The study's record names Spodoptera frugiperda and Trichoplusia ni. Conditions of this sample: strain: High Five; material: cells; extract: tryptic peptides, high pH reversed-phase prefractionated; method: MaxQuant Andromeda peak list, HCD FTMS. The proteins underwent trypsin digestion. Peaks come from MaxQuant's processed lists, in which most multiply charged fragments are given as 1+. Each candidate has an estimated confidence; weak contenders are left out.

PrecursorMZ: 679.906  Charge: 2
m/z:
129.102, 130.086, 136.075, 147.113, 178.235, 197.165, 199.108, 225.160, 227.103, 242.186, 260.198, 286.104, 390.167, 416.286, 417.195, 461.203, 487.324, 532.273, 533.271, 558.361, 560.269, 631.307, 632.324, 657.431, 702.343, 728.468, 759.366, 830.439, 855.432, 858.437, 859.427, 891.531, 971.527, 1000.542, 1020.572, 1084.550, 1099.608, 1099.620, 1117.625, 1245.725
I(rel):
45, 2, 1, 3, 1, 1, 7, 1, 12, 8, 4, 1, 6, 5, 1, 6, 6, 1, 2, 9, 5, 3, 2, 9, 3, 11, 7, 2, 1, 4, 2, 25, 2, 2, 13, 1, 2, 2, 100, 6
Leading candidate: LKPEYAVAAGVLK
Probability: 99%
Modified residues: none | Calculated monoisotopic mass: 1357.7969 Da | Share of listed intensity explained: 90% | Backbone bonds with an ion: 12 of 12 | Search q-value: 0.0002
Peak identities: y1-H2O 129.10; y1-NH3 130.09; Y immonium 136.08; y1 147.11; internal PE-CO 199.11; b2-NH3 225.16; internal PE 227.10; b2 242.19; y2 260.20; internal PEY 390.17; y4 416.29; internal PEYA 461.20; y5 487.32; y6 558.36; internal PEYAV 560.27; internal PEYAVA 631.31; y7 657.43; y8 728.47; y9 891.53; b10 1000.54; y10 1020.57; b11 1099.62; y11 1117.63; y12 1245.73